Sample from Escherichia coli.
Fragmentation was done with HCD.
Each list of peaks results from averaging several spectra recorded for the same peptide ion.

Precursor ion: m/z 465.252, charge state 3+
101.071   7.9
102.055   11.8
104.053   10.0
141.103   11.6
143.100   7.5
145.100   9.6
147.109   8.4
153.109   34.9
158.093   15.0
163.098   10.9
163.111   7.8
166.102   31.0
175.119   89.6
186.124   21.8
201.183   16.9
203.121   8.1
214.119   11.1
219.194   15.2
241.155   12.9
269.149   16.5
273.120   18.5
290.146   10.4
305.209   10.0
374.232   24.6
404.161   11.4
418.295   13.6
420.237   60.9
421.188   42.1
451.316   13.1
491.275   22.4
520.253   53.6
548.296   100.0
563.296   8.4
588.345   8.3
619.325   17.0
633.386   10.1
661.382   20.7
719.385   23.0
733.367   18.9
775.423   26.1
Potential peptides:
1. (+304.21)-DAGLNVVMDR (0.99)
PTMs: an iTRAQ 8-plex tag on the N-terminus | Elemental formula: C51[13C]7H100N17[15N]O19S | Calculated mass: 1392.7338 Da | Share of listed intensity explained: 65% | Protein: Uncharacterized protein YccU (yccU, P75874) | Protein's organism: Escherichia coli
Assignments: 104.053 (M immonium), 158.093 (y1-NH3), 175.119 (y1), 186.124 (int NV-CO), 214.119 (int NV), 273.120 (y2-NH3), 290.146 (y2), 305.209 (cleaved tag), 404.161 (y3-NH3), 420.237 (b1), 421.188 (y3), 491.275 (b2), 520.253 (y4), 548.296 (b3), 619.325 (y5), 633.386 (a4), 661.382 (b4), 733.367 (y6), 775.423 (b5)